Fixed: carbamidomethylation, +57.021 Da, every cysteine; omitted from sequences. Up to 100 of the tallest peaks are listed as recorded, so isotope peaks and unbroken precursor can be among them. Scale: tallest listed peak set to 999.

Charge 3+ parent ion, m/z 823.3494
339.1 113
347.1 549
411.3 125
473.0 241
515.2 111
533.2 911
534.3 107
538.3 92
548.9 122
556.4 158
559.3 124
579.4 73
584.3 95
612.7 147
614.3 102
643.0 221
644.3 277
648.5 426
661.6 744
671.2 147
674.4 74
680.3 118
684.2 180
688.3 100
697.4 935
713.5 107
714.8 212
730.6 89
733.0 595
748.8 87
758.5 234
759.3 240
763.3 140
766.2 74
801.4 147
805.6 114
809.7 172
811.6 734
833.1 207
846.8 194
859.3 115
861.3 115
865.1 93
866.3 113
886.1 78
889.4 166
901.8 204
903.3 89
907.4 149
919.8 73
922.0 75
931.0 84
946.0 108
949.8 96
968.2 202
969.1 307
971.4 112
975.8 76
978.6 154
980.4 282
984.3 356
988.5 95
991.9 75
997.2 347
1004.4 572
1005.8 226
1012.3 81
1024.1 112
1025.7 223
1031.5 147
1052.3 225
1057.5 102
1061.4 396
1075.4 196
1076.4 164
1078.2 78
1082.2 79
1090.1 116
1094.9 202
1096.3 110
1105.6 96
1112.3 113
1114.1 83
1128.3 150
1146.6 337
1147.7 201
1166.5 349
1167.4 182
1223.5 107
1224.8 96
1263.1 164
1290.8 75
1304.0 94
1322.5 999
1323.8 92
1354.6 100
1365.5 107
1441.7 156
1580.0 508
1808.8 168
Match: AAS(ph)GQLDDWAAGVAADLDQGEGDR, 0.99
PTMs: phosphorylation on S3; Calculated mass: 2467.0289 Da; Mass error: -1.0 ppm; Share of listed intensity explained: 48%; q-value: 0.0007; Precursor neutral mass: 2467.026 Da
Annotation:
| m/z | ion |
|---|---|
| 347.1 | y3 |
| 533.2 | y5 |
| 889.4 | y8 |
| 1004.4 | y9 |
| 1075.4 | y10 |
| 538.3 | y10^2+ |
| 1146.6 | y11 |
| 931.0 | y18^2+ |
| 1166.5 | b11 |
| 1223.5 | b12 |
| 1322.5 | b13 |
| 697.4 | b14^2+ |
| 733.0 | b15^2+ |
| 846.8 | b17^2+ |
| 997.2 | b20^2+ |
| 1061.4 | b21^2+ |
| 1090.1 | b22^2+ |
| 515.2 | y5-H2O |
| 644.3 | y6-NH3 |
| 759.3 | y7-NH3 |
| 1057.5 | y10-H2O |
| 922.0 | y18-H2O^2+ |
| 648.5 | b14-H3PO4^2+ |
| 688.3 | b14-H2O^2+ |
| 684.2 | b15-H3PO4^2+ |
| 919.8 | b19-H3PO4^2+ |
| 339.1 | a4 |
| 661.6 | y6 or b13^2+ |
| 534.3 | y5 iso1 |
| 1076.4 | y10 iso1 |
| 1167.4 | b11 iso1 |

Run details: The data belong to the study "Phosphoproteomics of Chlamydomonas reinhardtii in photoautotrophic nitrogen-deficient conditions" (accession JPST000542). Sample conditions: organism: Chlamydomonas reinhardtii; material: cells; genotype: wild type; medium: photoautotrophic, nitrogen-deficient, air with 5% CO2. Cleavage enzyme: trypsin. What were the spectra measured on? LTQ Orbitrap. The fragment scans are low resolution (about ±0.5 m/z).